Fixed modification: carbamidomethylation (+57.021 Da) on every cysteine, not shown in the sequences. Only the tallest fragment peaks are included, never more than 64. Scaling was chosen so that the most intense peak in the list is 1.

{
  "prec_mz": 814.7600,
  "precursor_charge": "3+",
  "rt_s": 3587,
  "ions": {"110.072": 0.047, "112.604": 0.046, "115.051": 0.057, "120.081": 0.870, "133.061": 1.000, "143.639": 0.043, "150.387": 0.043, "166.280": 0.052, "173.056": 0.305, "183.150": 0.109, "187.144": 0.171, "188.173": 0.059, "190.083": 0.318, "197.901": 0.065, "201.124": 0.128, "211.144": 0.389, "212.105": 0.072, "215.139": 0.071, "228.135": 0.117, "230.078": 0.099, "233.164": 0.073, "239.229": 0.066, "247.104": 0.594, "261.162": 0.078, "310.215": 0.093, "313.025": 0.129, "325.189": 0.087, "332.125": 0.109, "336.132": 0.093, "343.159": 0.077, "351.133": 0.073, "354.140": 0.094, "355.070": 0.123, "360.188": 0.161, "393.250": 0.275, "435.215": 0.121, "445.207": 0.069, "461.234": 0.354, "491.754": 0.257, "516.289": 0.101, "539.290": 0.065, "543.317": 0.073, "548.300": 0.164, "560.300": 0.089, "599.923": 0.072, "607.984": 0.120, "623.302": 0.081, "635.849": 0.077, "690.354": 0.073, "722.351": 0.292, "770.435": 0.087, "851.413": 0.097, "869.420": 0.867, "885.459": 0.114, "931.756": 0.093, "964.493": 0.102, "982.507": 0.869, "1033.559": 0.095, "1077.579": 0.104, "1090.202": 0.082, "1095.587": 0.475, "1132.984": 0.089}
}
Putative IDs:
1. ESHPATVFILFSDLN[Deamidated]PLVTLGGN, probability 0.65
2. ESHPATVFILFSDLNPLVTLGGN as its M+1 isotope, probability 0.30
Protein: NAD-capped RNA hydrolase NUDT12 (NUDT12, Q9BQG2)
Position in protein: 143-165
Protein's organism: Homo sapiens
Measured neutral mass: 2441.258 Da
Assignments (top candidate): 110.072 (imm H); 115.051 (y1-H2O); 120.081 (imm F); 133.061 (y1); 173.056 (y2-NH3); 183.150 (int(PL-CO)); 187.144 (int(TL-CO)); 190.083 (y2); 201.124 (int(TV)); 211.144 (int(PL)); 215.139 (int(TL)); 228.135 (int(LGG)); 230.078 (y3-NH3); 233.164 (int(FI-CO)); 247.104 (y3); 261.162 (int(FI)); 310.215 (int(PLV)); 336.132 (b3-H2O); 343.159 (y4-NH3); 354.140 (b3); 360.188 (y4); 435.215 (b8²⁺); 461.234 (y5); 491.754 (b9²⁺); 539.290 (b10-H2O²⁺); 548.300 (b10²⁺); 560.300 (y6); 722.351 (b7); 770.435 (y8); 851.413 (b8-H2O); 869.420 (b8); 885.459 (y9); 964.493 (b9-H2O); 982.507 (b9); 1077.579 (b10-H2O); 1095.587 (b10)

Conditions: Sample from Homo sapiens. How were the ions fragmented? By HCD.